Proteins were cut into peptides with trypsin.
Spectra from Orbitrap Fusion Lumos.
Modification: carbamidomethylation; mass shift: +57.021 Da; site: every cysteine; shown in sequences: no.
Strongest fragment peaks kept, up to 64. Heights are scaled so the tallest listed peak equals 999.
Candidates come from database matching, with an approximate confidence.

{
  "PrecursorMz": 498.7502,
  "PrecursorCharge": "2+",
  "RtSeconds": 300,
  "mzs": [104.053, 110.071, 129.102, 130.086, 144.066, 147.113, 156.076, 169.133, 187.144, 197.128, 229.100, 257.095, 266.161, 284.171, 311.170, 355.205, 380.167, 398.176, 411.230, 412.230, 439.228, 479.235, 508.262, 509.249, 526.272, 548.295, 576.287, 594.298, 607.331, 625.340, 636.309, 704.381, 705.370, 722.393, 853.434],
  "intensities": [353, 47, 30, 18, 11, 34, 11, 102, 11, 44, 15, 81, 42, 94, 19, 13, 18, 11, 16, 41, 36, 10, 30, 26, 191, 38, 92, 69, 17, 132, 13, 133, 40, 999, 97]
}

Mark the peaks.
104.05 is immonium M; 110.07 is immonium H; 129.10 is y1-H2O; 130.09 is y1-NH3; 144.07 is b1; 147.11 is y1; 169.13 is int. PV-CO; 197.13 is int. PV; 229.10 is int. MP; 257.10 is b2-H2O; 266.16 is y2-H2O; 284.17 is y2; 311.17 is int. PVN; 355.21 is y3; 380.17 is int. NGAH; 412.23 is y4; 439.23 is int. PVNGA; 509.25 is y5-NH3; 526.27 is y5; 576.29 is int. PVNGAH; 625.34 is y6; 705.37 is y7-NH3; 722.39 is y7; 853.43 is y8

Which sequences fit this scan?
#1 (ac)-TMPVNGAHK (0.99)

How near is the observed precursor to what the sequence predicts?
Calculation gives m/z 498.7502, hence an error of 0.0 ppm.

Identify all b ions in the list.
b1.